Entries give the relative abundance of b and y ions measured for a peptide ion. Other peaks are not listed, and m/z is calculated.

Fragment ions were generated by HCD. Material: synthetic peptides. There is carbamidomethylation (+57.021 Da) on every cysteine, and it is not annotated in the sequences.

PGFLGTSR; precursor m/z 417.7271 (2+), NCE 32
155.081 | 53 <b2>; 175.119 | 17 <y1>; 262.151 | 3 <y2>; 302.150 | 25 <b3>; 363.199 | 4 <y3>
415.234 | 1 <b4>; 420.220 | 52 <y4>; 533.304 | 42 <y5>; 680.373 | 32 <y6>; 737.394 | 100 <y7>

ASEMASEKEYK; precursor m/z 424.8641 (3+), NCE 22
147.113 | 2 <y1>; 159.076 | 17 <b2>; 288.119 | 1 <b3>; 310.176 | 12 <y2>; 392.198 | 3 <y6++>
427.716 | 8 <y7++>; 493.237 | 27 <y8++>; 557.758 | 71 <y9++>; 567.314 | 2 <y4>; 601.274 | 100 <y10++>
696.356 | 1 <y5>; 783.388 | 5 <y6>; 854.425 | 7 <y7>; 985.466 | 2 <y8>

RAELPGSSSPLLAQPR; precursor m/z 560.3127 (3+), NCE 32
175.119 | 6 <y1>; 272.172 | 16 <y2>; 284.166 | 5 <b5++>; 292.679 | 2 <y5++>; 312.677 | 6 <b6++>
356.193 | 13 <b7++>; 357.188 | 7 <b3>; 397.748 | 45 <y7++>; 400.230 | 15 <y3>; 441.264 | 3 <y8++>
470.272 | 46 <b4>; 471.267 | 66 <y4>; 491.751 | 3 <b10++>; 548.293 | 3 <b11++>; 567.325 | 1 <b5>
584.352 | 78 <y5>; 605.333 | 3 <y12++>; 624.346 | 30 <b6>; 697.436 | 35 <y6>; 711.378 | 22 <b7>
794.488 | 100 <y7>; 798.410 | 16 <b8>; 881.520 | 9 <y8>; 885.442 | 43 <b9>; 968.552 | 6 <y9>
1095.579 | 12 <b11>; 1112.606 | 2 <y11>

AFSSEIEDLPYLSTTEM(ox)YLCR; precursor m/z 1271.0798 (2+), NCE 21
175.119 | 7 <y1>; 335.150 | 6 <y2>; 448.234 | 5 <y3>; 522.219 | 5 <b5>; 611.297 | 8 <y4>
635.304 | 10 <b6>; 758.332 | 5 <y5>; 764.346 | 7 <b7>; 831.897 | 5 <y13++>; 879.373 | 22 <b8>
988.423 | 7 <y7>; 992.457 | 68 <b9>; 1010.474 | 5 <y16++>; 1089.470 | 12 <y8>; 1118.511 | 4 <y18++>
1176.502 | 39 <y9>; 1252.573 | 15 <b11>; 1289.586 | 12 <y10>; 1365.657 | 14 <b12>; 1452.689 | 5 <b13>
1549.703 | 100 <y12>; 1662.787 | 9 <y13>; 1777.813 | 10 <y14>; 1906.856 | 11 <y15>